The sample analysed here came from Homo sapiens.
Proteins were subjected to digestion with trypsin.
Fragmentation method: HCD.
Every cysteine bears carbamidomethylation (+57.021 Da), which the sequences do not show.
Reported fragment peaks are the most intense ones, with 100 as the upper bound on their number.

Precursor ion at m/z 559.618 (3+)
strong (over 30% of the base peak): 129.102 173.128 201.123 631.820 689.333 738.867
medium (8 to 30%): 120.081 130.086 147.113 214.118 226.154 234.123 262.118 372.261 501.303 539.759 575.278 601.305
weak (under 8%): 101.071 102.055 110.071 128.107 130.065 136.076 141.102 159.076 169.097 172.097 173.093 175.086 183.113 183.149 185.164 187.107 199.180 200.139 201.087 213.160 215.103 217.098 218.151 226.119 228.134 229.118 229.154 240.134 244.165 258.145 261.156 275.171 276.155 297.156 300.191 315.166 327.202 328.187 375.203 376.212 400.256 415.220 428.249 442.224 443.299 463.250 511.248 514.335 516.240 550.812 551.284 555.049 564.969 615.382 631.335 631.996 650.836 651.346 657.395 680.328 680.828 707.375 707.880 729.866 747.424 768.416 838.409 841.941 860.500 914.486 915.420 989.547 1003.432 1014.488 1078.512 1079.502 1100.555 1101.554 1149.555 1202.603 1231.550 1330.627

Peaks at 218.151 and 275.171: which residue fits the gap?
They sit 57.020 apart, and that matches glycine (G) (residue mass 57.021).

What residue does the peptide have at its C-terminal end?
The residue is lysine (K).

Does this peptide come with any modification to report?
No.

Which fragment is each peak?
y1 (147.113) | y2 (218.151) | y3 (275.171) | y5 (463.250) | y10(2+) (511.248) | y11 (1078.512) | y11(2+) (539.759) | y12 (1149.555) | y12(2+) (575.278) | y13(2+) (631.820) | y14(2+) (689.333) | y15(2+) (738.867) | b2 (201.123) | b3 (300.191) | b4 (415.220) | y1-H2O (129.102) | y1-NH3 (130.086) | y2-H2O (200.139) | y3-NH3 (258.145) | y14-H2O(2+) (680.328) | y15-H2O(2+) (729.866) | b2-H2O (183.113) | a2 (173.128) | TG internal (159.076) | LV-CO internal (185.164) | VD-CO internal (187.107) | LV internal (213.160) | VD internal (215.103) | DL internal (229.118) | LVD internal (328.187) | immonium E (102.055) | y14-H2O(2+) M+1 (680.828)

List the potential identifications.
SLVDLAGSERADSTGAK
Match probability: 0.99
Runners-up: none close

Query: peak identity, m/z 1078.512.
Peak m/z 1078.512 -> y11: the last 11 residues (GSERADSTGAK), charge 1+.

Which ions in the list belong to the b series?
b2, b3 and b4.

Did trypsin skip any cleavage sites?
1 skipped, after R10.